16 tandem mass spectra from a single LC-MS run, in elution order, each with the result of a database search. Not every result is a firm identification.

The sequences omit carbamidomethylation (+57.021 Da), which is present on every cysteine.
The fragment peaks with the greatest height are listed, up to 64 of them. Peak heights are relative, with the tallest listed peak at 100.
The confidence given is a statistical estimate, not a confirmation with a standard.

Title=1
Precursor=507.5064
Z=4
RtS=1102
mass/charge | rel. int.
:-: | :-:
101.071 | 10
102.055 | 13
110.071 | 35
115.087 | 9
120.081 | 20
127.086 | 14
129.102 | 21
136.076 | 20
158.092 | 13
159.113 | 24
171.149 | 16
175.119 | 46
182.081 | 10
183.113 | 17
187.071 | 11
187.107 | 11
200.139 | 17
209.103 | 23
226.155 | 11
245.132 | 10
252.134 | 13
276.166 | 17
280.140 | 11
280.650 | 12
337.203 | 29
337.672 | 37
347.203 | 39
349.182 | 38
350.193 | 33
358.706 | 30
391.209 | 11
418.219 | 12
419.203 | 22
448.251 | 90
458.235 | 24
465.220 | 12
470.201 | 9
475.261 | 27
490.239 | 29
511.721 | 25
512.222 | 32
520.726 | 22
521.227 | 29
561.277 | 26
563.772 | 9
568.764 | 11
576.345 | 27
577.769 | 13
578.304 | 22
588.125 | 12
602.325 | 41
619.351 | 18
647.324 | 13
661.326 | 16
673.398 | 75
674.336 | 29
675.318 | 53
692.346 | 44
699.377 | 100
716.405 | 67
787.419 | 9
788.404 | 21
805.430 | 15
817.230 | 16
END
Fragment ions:
175.12 → y1
347.20 → y3
110.07 → imm. H
512.22 → b9-H2O++ M+1
674.34 → b12-H2O++
521.23 → b9++ M+1
475.26 → y4
511.72 → b9-H2O++
159.11 → a2
458.24 → y4-NH3
520.73 → b9++
276.17 → y2
661.33 → y6
102.06 → imm. E
158.09 → y1-NH3
187.11 → b2
101.07 → imm. Q
470.20 → b8++
Best candidate: SVM[+15.9949]EHTTHTLLVGEQATR as its M+1 isotope
How sure: fairly high
Theoretical neutral mass: 2024.9949 Da | Bond coverage: 8 of 17 | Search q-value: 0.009 | Neutral mass: 2025.996 Da (M+1 peak)

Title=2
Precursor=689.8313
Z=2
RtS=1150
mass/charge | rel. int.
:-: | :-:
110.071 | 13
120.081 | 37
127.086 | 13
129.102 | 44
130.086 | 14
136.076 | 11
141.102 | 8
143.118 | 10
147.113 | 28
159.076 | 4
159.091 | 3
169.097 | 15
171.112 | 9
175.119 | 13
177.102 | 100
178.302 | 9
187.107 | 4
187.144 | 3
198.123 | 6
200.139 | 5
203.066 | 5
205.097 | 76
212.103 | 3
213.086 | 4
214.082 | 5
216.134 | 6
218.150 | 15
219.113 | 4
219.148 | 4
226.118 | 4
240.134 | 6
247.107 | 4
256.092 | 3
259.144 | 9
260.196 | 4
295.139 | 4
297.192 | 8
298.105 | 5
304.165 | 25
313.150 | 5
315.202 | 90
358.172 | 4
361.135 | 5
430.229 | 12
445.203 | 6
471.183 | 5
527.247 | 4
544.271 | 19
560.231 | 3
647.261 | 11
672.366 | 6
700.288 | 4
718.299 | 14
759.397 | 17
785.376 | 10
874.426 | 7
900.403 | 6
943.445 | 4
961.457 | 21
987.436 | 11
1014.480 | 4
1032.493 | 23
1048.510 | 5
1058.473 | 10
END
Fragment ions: -
Best candidate: no peptide assigned
Neutral mass: 1377.648 Da

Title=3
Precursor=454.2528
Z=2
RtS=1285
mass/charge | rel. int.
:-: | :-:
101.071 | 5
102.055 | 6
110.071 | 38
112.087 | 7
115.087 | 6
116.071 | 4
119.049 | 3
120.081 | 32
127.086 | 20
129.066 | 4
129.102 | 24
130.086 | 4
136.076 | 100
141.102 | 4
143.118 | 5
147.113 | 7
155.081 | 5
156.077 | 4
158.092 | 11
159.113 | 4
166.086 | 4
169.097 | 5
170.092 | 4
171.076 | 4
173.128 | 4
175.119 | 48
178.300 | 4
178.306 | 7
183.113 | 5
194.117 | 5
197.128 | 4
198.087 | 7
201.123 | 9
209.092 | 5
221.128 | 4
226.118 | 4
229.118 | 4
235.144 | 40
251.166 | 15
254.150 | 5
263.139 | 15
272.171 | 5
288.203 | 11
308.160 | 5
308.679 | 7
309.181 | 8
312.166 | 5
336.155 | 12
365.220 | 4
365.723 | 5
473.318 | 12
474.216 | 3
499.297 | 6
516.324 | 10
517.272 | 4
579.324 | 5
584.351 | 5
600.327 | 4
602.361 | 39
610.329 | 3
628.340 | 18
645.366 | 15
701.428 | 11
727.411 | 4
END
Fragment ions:
136.08 → imm. Y
175.12 → y1
602.36 → y5
473.32 → y4
158.09 → y1-NH3
701.43 → y6
112.09 → imm. R-NH3
102.06 → imm. E
584.35 → y5-H2O
Best candidate: [+43.0058]-YVEGLKR
How sure: low
Close rivals: YVEGLK[+43.0058]R (low)
Neutral mass: 906.491 Da

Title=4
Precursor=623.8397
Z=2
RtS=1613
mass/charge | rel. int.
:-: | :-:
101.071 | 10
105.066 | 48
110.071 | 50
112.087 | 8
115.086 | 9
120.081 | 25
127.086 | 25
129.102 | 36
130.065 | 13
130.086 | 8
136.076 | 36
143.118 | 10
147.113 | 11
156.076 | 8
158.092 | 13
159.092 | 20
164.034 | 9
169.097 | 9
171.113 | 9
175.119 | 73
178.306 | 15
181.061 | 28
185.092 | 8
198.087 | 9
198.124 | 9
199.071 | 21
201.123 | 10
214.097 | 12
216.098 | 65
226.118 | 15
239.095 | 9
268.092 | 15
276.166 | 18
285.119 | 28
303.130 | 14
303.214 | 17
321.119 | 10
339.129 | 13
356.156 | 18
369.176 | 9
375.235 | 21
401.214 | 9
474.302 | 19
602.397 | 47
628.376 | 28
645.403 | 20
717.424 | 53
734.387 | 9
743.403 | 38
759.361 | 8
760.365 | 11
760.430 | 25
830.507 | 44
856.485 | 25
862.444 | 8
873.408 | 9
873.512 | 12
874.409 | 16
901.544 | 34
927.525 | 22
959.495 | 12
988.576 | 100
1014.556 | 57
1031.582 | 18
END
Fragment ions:
175.12 → y1
216.10 → b2
1014.56 → y9-NH3
743.40 → y6-NH3
628.38 → y5-NH3
285.12 → b3-H2O
760.43 → y6
856.49 → y7-NH3
927.53 → y8-NH3
199.07 → b2-NH3
375.24 → y3
645.40 → y5
474.30 → y4
276.17 → y2
1031.58 → y9
356.16 → b4-H2O
303.13 → b3
158.09 → y1-NH3
873.51 → y7
101.07 → imm. Q
198.09 → b2-H2O
112.09 → imm. R-NH3
Best candidate: SQSAIDK[+43.0058]VVTR
How sure: fairly high
Theoretical neutral mass: 1245.6677 Da | Bond coverage: 9 of 10 | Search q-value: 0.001 | Neutral mass: 1245.665 Da

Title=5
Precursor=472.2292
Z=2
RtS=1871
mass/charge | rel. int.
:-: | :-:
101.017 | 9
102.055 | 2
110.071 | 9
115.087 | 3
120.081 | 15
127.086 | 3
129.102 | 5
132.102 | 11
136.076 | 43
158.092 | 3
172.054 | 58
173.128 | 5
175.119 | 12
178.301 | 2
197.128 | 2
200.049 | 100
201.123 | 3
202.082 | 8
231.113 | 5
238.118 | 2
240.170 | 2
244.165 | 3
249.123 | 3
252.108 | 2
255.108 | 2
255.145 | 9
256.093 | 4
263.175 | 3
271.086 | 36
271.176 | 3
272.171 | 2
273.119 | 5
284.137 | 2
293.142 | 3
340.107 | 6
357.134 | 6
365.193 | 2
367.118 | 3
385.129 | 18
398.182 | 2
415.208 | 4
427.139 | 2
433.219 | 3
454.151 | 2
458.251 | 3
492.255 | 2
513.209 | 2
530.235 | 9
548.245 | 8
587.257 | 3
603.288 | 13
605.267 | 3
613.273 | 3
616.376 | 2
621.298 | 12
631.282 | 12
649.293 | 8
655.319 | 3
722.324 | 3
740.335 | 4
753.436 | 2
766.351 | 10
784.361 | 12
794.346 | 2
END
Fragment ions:
136.08 → imm. Y
120.08 → imm. F
621.30 → a5
631.28 → b5-H2O
132.10 → y1
530.24 → b4-H2O
649.29 → b5
548.25 → b4
415.21 → b3-H2O
433.22 → b3
249.12 → a2
102.06 → a1
794.35 → b6-H2O
Best candidate: EFRDTYL
How sure: low
Neutral mass: 942.444 Da

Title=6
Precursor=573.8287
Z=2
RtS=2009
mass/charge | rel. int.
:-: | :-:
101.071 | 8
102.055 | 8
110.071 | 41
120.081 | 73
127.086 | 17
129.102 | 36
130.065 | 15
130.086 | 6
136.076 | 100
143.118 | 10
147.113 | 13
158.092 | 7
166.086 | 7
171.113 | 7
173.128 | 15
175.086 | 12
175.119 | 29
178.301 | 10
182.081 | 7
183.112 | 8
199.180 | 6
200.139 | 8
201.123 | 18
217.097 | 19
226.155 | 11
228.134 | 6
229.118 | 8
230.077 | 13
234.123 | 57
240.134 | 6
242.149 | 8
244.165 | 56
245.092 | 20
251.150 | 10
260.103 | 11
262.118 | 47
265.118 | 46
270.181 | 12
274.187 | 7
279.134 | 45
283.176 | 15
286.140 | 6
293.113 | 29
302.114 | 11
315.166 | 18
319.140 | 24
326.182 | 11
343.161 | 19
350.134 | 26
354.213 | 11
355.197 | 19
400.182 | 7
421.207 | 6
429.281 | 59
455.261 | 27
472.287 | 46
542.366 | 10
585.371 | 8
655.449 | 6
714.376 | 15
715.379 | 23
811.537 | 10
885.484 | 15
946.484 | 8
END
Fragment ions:
136.08 → imm. Y
472.29 → y4
265.12 → a2
129.10 → y1-H2O
293.11 → b2
455.26 → y4-NH3
350.13 → b3
147.11 → y1
270.18 → int(GVI)
326.18 → int(PGK[+43.0058])
102.06 → imm. E
585.37 → y5
286.14 → int(EGV)
130.09 → y1-NH3
Best candidate: YEGVILPGK[+43.0058]K
How sure: fairly high
Theoretical neutral mass: 1145.6445 Da | Bond coverage: 5 of 9 | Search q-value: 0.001 | Neutral mass: 1145.643 Da

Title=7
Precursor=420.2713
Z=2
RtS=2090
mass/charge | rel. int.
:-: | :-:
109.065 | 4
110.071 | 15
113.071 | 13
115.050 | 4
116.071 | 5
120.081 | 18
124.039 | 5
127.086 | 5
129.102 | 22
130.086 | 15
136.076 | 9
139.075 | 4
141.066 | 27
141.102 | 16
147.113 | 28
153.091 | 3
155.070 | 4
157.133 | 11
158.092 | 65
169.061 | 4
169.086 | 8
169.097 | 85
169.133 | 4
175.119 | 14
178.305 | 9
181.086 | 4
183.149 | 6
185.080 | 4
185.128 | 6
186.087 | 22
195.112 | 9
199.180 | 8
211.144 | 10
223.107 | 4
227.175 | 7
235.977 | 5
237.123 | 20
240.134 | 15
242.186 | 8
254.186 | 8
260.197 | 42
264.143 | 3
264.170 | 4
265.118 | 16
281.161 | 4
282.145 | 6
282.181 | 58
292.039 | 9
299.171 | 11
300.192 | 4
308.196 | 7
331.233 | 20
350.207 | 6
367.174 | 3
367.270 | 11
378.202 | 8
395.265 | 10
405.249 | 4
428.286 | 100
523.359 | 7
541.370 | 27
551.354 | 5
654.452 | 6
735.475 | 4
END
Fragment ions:
428.29 → y4
158.09 → a2
282.18 → int(LPA)
260.20 → y2
147.11 → y1
541.37 → y5
129.10 → y1-H2O
186.09 → b2
331.23 → y3
130.09 → y1-NH3
299.17 → b3
395.27 → int(ALLP)
242.19 → y2-H2O
282.15 → b3-NH3
654.45 → y6
281.16 → b3-H2O
169.06 → b2-NH3
Best candidate: NALLPAIK
How sure: high
Theoretical neutral mass: 838.5276 Da | Bond coverage: 6 of 7 | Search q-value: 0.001 | Neutral mass: 838.528 Da

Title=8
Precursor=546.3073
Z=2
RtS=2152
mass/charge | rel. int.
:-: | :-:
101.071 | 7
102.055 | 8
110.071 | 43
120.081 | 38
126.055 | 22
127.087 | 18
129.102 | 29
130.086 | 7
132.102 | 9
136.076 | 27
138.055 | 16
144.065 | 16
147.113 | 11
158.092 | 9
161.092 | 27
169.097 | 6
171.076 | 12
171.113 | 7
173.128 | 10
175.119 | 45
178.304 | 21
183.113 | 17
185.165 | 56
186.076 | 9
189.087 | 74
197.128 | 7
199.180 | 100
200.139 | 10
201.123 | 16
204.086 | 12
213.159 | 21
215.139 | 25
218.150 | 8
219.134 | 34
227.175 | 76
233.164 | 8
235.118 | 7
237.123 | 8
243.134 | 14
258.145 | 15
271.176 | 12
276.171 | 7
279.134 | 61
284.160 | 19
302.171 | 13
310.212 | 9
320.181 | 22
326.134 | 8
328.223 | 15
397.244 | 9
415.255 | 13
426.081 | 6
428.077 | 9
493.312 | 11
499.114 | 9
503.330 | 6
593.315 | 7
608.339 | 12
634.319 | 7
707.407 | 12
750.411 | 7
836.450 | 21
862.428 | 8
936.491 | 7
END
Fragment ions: -
Best candidate: no reliable match
Neutral mass: 1090.600 Da

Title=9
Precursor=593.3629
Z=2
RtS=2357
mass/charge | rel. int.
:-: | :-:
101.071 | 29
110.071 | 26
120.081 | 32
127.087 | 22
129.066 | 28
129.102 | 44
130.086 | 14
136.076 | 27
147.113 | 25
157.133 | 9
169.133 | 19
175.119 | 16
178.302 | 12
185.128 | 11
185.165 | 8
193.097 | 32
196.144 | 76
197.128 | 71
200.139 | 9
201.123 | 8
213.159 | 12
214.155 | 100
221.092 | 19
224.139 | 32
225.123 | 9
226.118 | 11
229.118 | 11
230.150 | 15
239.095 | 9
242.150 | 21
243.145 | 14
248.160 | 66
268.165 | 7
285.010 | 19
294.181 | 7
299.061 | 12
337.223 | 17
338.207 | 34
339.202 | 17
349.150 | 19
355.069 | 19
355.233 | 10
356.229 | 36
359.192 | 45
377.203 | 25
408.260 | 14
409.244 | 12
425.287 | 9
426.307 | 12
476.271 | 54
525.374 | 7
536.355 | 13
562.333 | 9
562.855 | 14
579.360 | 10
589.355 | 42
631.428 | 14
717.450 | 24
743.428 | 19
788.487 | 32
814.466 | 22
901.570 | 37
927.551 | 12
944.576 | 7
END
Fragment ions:
214.16 → a2
248.16 → y2
476.27 → y4
359.19 → y3-H2O
129.10 → y1-H2O
589.36 → y5
356.23 → int(LAK[+43.0058])
338.21 → b3-NH3
224.14 → b2-H2O
101.07 → a1
147.11 → y1
377.20 → y3
814.47 → y7-NH3
242.15 → b2
743.43 → y6-NH3
337.22 → b3-H2O
230.15 → y2-H2O
243.15 → int(AK[+43.0058])
408.26 → b4-H2O
130.09 → y1-NH3
409.24 → b4-NH3
213.16 → int(IV)
927.55 → y8-NH3
229.12 → int(VE)
185.13 → int(LA)
355.23 → b3
579.36 → b5-H2O
225.12 → b2-NH3
157.13 → int(LA-CO)
201.12 → int(VE-CO)
185.17 → int(IV-CO)
944.58 → y8
Best candidate: QILAK[+43.0058]IVETK
How sure: fairly high
Theoretical neutral mass: 1184.7129 Da | Bond coverage: 7 of 9 | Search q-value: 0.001 | Neutral mass: 1184.711 Da

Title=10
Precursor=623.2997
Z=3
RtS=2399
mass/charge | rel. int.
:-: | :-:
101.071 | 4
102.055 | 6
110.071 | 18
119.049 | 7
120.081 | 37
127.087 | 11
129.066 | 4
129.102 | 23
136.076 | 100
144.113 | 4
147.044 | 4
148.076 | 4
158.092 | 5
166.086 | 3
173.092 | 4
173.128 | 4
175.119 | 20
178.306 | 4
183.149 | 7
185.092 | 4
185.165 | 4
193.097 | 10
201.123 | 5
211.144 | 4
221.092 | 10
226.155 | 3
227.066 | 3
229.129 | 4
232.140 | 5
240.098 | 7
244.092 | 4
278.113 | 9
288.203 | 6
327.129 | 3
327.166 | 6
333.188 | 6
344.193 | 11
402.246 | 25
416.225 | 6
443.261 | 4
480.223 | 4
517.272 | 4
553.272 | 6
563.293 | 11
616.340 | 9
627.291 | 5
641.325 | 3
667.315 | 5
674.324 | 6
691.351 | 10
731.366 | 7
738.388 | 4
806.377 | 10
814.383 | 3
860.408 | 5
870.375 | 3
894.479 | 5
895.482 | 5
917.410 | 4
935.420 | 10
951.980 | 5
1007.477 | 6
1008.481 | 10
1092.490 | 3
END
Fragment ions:
120.08 → imm. F
175.12 → y1
563.29 → y5-CH4SO
344.19 → b3
935.42 → y8-CH4SO
691.35 → y6-CH4SO
806.38 → y7-CH4SO
416.23 → y4-CH4SO
333.19 → y3
327.17 → b3-NH3
102.06 → imm. E
627.29 → y5
158.09 → y1-NH3
232.14 → y2
443.26 → b4
480.22 → y4
173.09 → b2
101.07 → imm. Q
641.33 → b6-H2O
870.38 → y7
Best candidate: TAK[+43.0058]VESPLEDQFM[+15.9949]TGR
How sure: fairly high
Theoretical neutral mass: 1866.8782 Da | Bond coverage: 9 of 15 | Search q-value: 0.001 | Neutral mass: 1866.877 Da

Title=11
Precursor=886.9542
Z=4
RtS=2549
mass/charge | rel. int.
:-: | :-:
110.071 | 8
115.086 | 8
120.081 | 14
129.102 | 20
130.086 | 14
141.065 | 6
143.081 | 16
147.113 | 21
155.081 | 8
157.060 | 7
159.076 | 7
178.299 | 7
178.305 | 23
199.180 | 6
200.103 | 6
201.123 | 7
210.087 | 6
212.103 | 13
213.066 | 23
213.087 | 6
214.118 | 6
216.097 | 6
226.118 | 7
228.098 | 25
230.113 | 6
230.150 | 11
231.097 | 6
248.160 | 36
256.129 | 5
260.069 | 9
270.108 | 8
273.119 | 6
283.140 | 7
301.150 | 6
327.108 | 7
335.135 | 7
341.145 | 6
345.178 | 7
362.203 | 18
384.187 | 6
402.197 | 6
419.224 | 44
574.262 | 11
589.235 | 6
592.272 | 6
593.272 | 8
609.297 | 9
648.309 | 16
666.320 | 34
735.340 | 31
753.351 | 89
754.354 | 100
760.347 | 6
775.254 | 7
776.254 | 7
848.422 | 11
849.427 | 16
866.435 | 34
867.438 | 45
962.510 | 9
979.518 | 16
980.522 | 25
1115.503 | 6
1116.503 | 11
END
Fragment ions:
248.16 → y2
147.11 → y1
129.10 → y1-H2O
648.31 → b15++
120.08 → imm. F
130.09 → y1-NH3
230.15 → y2-H2O
110.07 → imm. H
760.35 → b9
Best candidate: GSGGGGHIHPQPGVGGGVVGGGSFFPPPVGHGGEPLVTK as its M+1 isotope
How sure: low
Neutral mass: 3543.788 Da (M+1 peak)

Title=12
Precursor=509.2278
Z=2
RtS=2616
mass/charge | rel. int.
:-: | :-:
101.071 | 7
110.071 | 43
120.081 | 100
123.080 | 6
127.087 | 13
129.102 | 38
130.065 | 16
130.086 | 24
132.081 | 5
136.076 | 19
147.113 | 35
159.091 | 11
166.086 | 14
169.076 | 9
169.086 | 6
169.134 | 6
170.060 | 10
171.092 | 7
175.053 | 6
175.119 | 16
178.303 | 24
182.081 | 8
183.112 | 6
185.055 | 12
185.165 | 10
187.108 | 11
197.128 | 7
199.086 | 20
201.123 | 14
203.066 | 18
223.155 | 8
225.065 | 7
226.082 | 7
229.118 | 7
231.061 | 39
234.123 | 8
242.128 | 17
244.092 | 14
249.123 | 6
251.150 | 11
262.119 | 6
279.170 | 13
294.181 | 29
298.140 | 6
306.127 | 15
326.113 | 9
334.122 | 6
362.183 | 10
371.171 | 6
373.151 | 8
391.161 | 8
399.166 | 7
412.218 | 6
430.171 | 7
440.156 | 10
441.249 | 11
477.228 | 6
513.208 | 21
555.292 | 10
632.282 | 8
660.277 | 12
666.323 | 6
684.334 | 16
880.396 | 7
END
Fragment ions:
120.08 → imm. F
129.10 → y1-H2O
147.11 → y1
294.18 → y2
130.09 → y1-NH3
513.21 → b4-CH4SO
684.33 → y5
306.13 → a2
660.28 → b5-CH4SO
159.09 → imm. W
441.25 → y3
555.29 → y4
391.16 → int(ENF)
373.15 → int(ENF-H2O)
399.17 → b3-CH4SO
430.17 → int(WEN)
477.23 → precursor-CH4SO++
666.32 → y5-H2O
334.12 → b2
Best candidate: M[+15.9949]WENFFK
How sure: high
Theoretical neutral mass: 1016.4426 Da | Bond coverage: 5 of 6 | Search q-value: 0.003 | Neutral mass: 1016.441 Da

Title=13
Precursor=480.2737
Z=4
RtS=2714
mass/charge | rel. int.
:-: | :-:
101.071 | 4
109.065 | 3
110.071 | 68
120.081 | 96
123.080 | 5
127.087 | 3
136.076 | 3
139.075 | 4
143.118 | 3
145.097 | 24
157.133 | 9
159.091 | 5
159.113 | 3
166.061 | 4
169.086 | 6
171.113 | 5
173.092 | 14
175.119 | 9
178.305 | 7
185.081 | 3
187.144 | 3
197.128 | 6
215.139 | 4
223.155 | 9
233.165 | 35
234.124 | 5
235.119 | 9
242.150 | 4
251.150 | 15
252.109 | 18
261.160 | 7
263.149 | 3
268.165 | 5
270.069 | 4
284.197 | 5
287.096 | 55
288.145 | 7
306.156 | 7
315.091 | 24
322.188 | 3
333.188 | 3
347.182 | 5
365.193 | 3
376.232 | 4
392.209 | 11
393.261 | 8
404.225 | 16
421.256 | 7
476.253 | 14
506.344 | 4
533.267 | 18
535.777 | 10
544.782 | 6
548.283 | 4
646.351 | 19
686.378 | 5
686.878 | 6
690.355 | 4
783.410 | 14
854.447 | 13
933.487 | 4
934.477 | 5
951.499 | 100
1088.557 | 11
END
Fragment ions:
951.50 → y9
120.08 → imm. F
110.07 → imm. H
233.17 → a2
145.10 → int(TA-CO)
646.35 → y6
533.27 → y5
404.23 → y4
251.15 → int(LH)
783.41 → y7
173.09 → int(TA)
476.25 → y9++
854.45 → y8
392.21 → y7++
1088.56 → y10
535.78 → y10-H2O++
223.16 → int(LH-CO)
235.12 → int(HP)
175.12 → y1
421.26 → int(GLLH)
306.16 → int(HPA)
261.16 → b2
197.13 → int(LT-H2O)
544.78 → y10++
686.88 → y13++ M+1
284.20 → int(IGL)
934.48 → y9-NH3
171.11 → int(IG)
686.38 → y13++
933.49 → y9-H2O
215.14 → int(LT)
548.28 → int(PAHLE)
242.15 → int(AIG)
143.12 → int(IG-CO)
322.19 → int(AHL)
187.14 → int(LT-CO)
333.19 → y3
Best candidate: FLTAIGLLHPAHLEAASR as its M+1 isotope
How sure: high
Theoretical neutral mass: 1916.0632 Da | Bond coverage: 11 of 17 | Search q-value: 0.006 | Neutral mass: 1917.066 Da (M+1 peak)

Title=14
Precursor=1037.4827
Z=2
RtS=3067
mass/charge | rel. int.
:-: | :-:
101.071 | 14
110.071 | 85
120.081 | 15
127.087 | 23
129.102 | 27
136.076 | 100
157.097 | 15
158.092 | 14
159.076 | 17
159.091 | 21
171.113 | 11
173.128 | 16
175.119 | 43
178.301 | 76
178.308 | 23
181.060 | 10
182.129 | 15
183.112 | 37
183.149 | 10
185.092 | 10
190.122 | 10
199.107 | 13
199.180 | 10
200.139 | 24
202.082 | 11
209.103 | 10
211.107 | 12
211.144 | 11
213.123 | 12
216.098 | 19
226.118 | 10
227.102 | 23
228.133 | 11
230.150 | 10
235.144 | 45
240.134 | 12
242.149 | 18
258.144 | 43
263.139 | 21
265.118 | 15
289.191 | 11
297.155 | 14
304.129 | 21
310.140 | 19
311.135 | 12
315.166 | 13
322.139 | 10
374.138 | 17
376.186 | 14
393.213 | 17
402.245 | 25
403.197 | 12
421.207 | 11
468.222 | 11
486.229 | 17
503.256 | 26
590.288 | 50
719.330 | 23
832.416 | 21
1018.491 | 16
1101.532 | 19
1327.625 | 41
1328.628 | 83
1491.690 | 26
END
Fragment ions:
136.08 → imm. Y
590.29 → y6
235.14 → a2
175.12 → y1
258.14 → int(TGV)
1327.63 → y12-CH4SO
503.26 → y5
719.33 → y7
263.14 → b2
159.09 → imm. W
832.42 → y8
304.13 → int(YTG-H2O)
1101.53 → y10-CH4SO
486.23 → y5-NH3
374.14 → int(PEM[+15.9949])
393.21 → a4
1018.49 → y9
158.09 → y1-NH3
240.13 → int(TGV-H2O)
403.20 → b4-H2O
421.21 → b4
322.14 → int(YTG)
Best candidate: VYTGVYPEM[+15.9949]WIESPSGSR
How sure: fairly high
Theoretical neutral mass: 2072.9513 Da | Bond coverage: 8 of 17 | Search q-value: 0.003 | Neutral mass: 2072.951 Da

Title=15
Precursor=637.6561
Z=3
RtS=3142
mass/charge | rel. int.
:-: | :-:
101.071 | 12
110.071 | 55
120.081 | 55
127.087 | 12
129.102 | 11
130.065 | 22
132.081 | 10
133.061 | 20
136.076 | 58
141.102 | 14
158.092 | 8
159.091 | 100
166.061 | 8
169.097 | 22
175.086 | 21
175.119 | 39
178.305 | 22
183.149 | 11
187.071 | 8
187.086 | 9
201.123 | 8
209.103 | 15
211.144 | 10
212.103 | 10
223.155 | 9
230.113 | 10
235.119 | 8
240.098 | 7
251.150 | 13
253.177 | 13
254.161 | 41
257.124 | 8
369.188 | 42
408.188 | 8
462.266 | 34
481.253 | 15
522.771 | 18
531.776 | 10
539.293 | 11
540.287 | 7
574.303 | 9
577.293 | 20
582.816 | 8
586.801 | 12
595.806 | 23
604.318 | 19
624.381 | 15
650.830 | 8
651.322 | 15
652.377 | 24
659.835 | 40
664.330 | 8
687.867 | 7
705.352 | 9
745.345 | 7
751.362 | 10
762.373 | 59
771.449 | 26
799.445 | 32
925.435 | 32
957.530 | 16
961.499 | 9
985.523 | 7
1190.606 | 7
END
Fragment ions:
159.09 → imm. W
762.37 → y7
136.08 → imm. Y
120.08 → imm. F
369.19 → b3
254.16 → b2
175.12 → y1
462.27 → y4
925.44 → y8
799.45 → b7
771.45 → a7
652.38 → b6
577.29 → y5
957.53 → a8
624.38 → a6
101.07 → imm. Q
539.29 → b5
705.35 → y6
201.12 → int(TV)
158.09 → y1-NH3
985.52 → b8
745.35 → y7-NH3
Best candidate: RPN[+0.9840]GLLFWYGQDSTVR as its M+1 isotope
How sure: medium
Neutral mass: 1909.946 Da (M+1 peak)

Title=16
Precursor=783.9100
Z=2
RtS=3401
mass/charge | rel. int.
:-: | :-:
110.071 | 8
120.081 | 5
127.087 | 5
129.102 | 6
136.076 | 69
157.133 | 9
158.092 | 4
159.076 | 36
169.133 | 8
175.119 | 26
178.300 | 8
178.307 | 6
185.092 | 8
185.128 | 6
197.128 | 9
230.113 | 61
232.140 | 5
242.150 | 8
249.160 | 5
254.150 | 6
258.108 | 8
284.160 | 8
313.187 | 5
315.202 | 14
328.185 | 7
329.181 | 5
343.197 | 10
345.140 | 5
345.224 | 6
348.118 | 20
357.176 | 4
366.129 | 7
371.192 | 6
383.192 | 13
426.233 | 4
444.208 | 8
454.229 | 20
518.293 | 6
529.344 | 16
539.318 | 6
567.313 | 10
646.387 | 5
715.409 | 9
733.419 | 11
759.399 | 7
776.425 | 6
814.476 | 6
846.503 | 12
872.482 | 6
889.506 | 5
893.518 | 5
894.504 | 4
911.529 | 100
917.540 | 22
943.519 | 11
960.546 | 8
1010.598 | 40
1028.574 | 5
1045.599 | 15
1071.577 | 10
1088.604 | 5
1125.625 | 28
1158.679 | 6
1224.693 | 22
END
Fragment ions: -
Best candidate: no peptide assigned
Neutral mass: 1565.805 Da

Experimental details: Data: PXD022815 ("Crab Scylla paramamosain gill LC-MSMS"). The origin of the sample is Scylla paramamosain. The digest was prepared with trypsin. The spectra come from Orbitrap Fusion Lumos, and fragmentation was by HCD.